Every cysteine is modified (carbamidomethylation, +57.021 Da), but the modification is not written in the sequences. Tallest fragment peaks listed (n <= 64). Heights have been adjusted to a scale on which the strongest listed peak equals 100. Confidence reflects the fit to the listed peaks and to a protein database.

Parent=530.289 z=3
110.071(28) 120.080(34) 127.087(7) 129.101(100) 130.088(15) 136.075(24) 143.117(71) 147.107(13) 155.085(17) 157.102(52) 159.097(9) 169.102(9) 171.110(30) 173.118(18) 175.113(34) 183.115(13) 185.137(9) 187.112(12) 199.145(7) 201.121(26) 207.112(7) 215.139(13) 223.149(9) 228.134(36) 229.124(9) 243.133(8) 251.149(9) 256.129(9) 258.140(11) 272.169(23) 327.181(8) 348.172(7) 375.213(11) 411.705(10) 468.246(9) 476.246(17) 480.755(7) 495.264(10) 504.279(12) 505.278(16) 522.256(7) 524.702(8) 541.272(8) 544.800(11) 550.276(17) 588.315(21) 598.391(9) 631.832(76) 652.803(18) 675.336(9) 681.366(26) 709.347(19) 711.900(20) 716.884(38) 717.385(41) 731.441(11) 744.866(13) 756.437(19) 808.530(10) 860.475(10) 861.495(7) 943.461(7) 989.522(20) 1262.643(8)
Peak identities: 129.101 a2, 228.134 b3, 495.264 y8++, 504.279 y4, 544.800 y9++, 588.315 y10++, 631.832 y11++, 681.366 y12++, 716.884 y13++, 717.385 y13++ M+1, 731.441 y6, 860.475 y7, 989.522 y8, 1262.643 y11
Assignment: GVAVSSVEEVKETVR
Assignment confidence: confident
Modified residues: none
Theoretical neutral mass: 1587.8468 Da
Share of listed intensity explained: 35%
Bond coverage: 9 of 14

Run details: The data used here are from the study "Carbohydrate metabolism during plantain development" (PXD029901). Sample source (organism): Musa AAB Group. The sample: material: fruit pulp; extract: phenol extraction, ammonium acetate precipitation, tryptic digest. The digesting enzyme was trypsin. The data come from Q Exactive.